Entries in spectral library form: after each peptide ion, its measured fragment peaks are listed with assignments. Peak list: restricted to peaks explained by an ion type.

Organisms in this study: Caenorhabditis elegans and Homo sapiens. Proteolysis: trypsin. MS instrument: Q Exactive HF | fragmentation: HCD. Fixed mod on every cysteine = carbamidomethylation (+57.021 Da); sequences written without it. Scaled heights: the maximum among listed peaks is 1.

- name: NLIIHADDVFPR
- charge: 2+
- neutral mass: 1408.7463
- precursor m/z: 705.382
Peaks
[110.072,0.84] "imm. H", [112.088,0.09] "imm. R-NH3", [120.081,0.75] "imm. F", [175.119,0.49] "y1+", [200.140,0.94] "a2+", [209.103,0.14] "int HA"
[228.134,1.00] "b2+", [251.150,0.17] "int IH", [255.145,0.20] "y2-NH3+", [272.172,0.82] "y2+", [341.219,0.69] "b3+", [478.734,0.63] "y8++"
[518.309,0.37] "y4+", [633.336,0.22] "y5+", [748.366,0.17] "y6+", [819.398,0.50] "y7+", [956.460,0.65] "y8+", [1069.546,0.48] "y9+"
[1182.629,0.14] "y10+"
Probability: 99%